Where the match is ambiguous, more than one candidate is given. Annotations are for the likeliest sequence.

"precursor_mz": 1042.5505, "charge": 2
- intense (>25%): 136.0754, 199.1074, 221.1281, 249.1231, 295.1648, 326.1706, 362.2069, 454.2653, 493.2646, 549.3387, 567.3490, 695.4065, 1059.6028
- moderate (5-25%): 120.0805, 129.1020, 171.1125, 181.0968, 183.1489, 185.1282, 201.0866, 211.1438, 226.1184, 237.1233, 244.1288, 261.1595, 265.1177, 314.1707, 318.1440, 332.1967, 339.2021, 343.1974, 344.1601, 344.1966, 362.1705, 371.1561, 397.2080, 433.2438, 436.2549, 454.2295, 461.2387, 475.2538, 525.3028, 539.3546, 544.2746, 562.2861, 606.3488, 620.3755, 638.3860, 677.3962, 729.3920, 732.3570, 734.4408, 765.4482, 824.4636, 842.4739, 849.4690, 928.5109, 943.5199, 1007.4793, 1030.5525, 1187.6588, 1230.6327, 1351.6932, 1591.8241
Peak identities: 120.0805 [imm. F] | 136.0754 [imm. Y] | 221.1281 [a2] | 226.1184 [GAP internal] | 249.1231 [b2] | 295.1648 [y2] | 314.1707 [LAE internal] | 326.1706 [PLD internal] | 332.1967 [FLA internal] | 339.2021 [GAPL internal] | 344.1601 [PTY-H2O internal] | 344.1966 [b3-H2O] | 362.1705 [PTY internal] | 362.2069 [b3] | 397.2080 [APLD internal] | 433.2438 [b4] | 454.2653 [PLDK internal] | 461.2387 [FLAE internal] | 475.2538 [y4-H2O] | 493.2646 [y4] | 544.2746 [b5-H2O] | 562.2861 [b5] | 567.3490 [PLDKL internal] | 606.3488 [y5] | 732.3570 [b7-H2O] | 734.4408 [y6] | 849.4690 [y7] | 1007.4793 [b10-H2O] | 1059.6028 [y9] | 1187.6588 [y11] | 1591.8241 [b15]
Top hit: TFLAESTFGAPLDKLPTYL
Match confidence: 99%
Lower-ranked matches: none close
Mods: none
Calculated mass: 2083.0878 Da
Explained intensity: 64%
Bond coverage: 11 of 18
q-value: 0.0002
Observed mass: 2083.086 Da
Residues whose order the peaks leave open: T1-F2, S6-F8, G9-A10, P11-L12, P16-T17, Y18-L19

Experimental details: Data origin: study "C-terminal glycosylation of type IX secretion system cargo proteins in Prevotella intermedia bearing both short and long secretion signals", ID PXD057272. The sample was sourced from Prevotella intermedia ATCC 25611 = DSM 20706. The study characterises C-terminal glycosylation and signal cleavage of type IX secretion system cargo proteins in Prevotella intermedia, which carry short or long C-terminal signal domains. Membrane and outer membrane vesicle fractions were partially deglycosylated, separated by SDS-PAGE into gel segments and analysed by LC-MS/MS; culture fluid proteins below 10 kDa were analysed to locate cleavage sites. Recorded for this sample: strain: ATCC 25611; medium: brain-heart infusion and tryptic soy broth with hemin, vitamin K and cysteine; time: 24 h growth. The digesting enzyme was trypsin. Instrument used: Orbitrap Fusion Lumos.